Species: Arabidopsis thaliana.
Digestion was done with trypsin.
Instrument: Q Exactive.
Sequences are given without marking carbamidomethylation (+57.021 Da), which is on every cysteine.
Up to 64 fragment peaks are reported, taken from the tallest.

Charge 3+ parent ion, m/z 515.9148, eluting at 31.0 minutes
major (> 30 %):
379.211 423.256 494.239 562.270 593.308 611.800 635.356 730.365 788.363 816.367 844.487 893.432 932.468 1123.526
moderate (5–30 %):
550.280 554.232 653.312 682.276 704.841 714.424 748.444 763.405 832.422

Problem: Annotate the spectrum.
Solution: 379.211 y3+ +GFR, 494.239 y4+ +D, 593.308 y5+ +V, 730.365 y6+ +H, 893.432 y7+ +Y, 1123.526 y9+ +TE, 562.270 y9++, 611.800 y10++ +V, 704.841 y11++ +W, 653.312 b5+, 816.367 b6+ +Y

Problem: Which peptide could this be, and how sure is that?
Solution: HWVTEYHVDGFR
Match probability: 99%

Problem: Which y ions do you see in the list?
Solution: y3, y4, y5, y6, y7, y9, y10 and y11.

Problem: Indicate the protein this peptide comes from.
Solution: Isoamylase 3, chloroplastic (ISA3, Q9M0S5), residues 415 to 426 (shared; other genes: 4).